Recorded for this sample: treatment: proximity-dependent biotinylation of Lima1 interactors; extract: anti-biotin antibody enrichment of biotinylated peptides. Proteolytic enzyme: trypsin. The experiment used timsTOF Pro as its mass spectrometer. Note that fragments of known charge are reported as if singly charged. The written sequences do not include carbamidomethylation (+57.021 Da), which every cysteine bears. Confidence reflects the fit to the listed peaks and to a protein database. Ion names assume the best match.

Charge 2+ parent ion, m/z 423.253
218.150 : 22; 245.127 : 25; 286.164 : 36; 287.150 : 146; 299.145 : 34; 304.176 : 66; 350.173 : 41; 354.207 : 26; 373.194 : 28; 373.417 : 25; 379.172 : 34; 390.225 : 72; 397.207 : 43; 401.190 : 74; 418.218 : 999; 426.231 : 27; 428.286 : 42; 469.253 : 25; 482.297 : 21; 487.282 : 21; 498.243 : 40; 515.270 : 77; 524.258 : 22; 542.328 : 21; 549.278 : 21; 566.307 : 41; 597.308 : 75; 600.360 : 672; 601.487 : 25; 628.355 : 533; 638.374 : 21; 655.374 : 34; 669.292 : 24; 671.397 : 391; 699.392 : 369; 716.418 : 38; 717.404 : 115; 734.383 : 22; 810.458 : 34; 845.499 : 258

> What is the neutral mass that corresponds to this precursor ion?
In daltons, 844.491, from (m/z − 1.00728) × 2.

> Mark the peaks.
  218.150 y2 +AK
  428.286 y4 +PL
  542.328 y5 +N
  304.176 b2 +FR
  418.218 b3 +N
  515.270 b4 +P
  628.355 b5 +L
  699.392 b6 +A
  286.164 b2-H2O
  287.150 b2-NH3
  401.190 b3-NH3
  498.243 b4-NH3
  390.225 a3
  600.360 a5
  671.397 a6
  845.499 prec

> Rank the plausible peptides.
FRNPLAK
Certainty: probable, 95%

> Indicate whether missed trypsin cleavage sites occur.
1 skipped, after R2.

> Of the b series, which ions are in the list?
b2, b3, b4, b5 and b6.